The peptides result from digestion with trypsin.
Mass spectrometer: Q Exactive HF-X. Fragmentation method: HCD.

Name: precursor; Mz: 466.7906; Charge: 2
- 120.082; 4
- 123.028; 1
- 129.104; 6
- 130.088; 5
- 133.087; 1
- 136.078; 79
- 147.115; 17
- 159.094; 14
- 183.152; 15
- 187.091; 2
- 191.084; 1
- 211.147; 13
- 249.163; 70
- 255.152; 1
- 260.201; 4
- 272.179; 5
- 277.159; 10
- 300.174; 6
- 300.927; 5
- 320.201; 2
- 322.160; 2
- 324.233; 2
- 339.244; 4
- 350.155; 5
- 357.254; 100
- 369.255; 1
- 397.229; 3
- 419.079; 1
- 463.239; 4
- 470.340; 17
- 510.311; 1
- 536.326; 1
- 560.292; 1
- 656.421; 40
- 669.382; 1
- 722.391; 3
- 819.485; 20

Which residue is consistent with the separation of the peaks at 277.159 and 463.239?
Gap of 186.080 observed, consistent with residue mass 186.079 for tryptophan (W).

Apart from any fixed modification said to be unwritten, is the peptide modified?
The answer is no.

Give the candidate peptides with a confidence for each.
* LYWLPIK | 99%

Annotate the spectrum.
129.104  y1-H2O
130.088  y1-NH3
136.078  immonium Y
147.115  y1
159.094  immonium W
183.152  internal-LP-CO
211.147  internal-LP
249.163  a2
260.201  y2
272.179  internal-WL-CO
277.159  b2
300.174  internal-WL
320.201  y5-NH3++
322.160  internal-YW-CO
324.233  internal-LPI
339.244  y3-H2O
350.155  internal-YW
357.254  y3
397.229  internal-WLP
463.239  b3
470.340  y4
510.311  internal-WLPI
560.292  internal-YWLP
656.421  y5
819.485  y6

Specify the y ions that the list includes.
y1, y2, y3, y4, y5 and y6.

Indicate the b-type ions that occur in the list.
b2 and b3.

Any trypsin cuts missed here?
No missed cleavages.

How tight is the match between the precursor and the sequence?
The deviation from the calculated m/z of 466.7838 is +14.5 ppm.